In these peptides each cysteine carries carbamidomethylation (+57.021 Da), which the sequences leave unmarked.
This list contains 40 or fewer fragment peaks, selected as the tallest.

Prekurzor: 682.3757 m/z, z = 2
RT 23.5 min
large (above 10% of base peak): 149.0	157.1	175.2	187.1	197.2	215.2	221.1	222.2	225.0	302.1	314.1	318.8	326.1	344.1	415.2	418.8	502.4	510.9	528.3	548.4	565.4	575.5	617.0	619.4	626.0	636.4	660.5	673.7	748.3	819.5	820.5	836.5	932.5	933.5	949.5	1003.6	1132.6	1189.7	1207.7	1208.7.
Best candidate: LTEALAEAPHRR
Confidence in the match: 0.99
Error: +0.0 ppm
Protein match: Propionyl-CoA carboxylase beta chain (MSMEG_4329, A0R0B6)
Position in protein: 455-466
Organism: Mycolicibacterium smegmatis
Neutral mass: 1362.737 Da
Order taken from the database: A6-E7, P9-R11
Assignments: {"510.9": "y9^2+", "673.7": "precursor-H2O^2+", "175.2": "y1", "415.2": "b4", "619.4": "y5-NH3", "636.4": "y5", "326.1": "b3-H2O", "626.0": "y11^2+", "575.5": "y10^2+", "215.2": "b2", "1189.7": "b11", "932.5": "y8-NH3", "197.2": "b2-H2O", "344.1": "b3", "836.5": "y7", "933.5": "y8-NH3 iso1", "187.1": "a2", "1003.6": "y9-NH3", "949.5": "y8", "565.4": "y4", "314.1": "y2-NH3", "157.1": "y1-H2O", "528.3": "b5", "418.8": "y7^2+", "1132.6": "y10-NH3", "617.0": "y11-H2O^2+"}

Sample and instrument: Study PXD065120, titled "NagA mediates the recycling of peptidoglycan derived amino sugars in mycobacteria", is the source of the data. The biological source of the sample is Mycolicibacterium smegmatis. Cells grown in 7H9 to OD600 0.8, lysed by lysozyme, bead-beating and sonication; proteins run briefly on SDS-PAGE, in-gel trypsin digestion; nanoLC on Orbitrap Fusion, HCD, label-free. Experimental condition: material: whole cells; medium: Middlebrook 7H9; time: mid-exponential phase (OD600 0.8); genotype: wild type. The proteins were cleaved with trypsin. Mass spectrometer used: Orbitrap Fusion. Fragment masses are of low resolution, good to about 0.5 m/z.